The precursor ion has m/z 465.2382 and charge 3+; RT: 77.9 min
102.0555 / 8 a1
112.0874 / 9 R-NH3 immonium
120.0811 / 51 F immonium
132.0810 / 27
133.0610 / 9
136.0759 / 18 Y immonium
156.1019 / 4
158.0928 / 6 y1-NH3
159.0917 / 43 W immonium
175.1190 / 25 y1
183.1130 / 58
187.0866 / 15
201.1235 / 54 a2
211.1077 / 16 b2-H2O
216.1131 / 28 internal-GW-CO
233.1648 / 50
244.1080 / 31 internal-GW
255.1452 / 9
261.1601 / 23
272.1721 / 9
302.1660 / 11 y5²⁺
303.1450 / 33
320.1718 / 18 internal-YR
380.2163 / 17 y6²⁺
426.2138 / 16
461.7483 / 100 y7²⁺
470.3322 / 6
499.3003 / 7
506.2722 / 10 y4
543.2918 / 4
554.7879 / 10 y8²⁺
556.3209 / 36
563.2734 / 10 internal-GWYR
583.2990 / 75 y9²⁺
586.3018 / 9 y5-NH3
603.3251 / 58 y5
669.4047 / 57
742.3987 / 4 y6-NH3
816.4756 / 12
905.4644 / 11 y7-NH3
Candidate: EVGWYRPPFSR (prob. 99%)
Formula: C66H92N18O16
Peptide ends: one end was not made by the enzyme

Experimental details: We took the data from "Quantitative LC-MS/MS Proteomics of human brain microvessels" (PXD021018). Derived from Homo sapiens. Sample conditions: material: brain microvessels; extract: tryptic peptides (FASP). Protease for the digest: trypsin. Spectra from Q Exactive HF, fragmentation method HCD.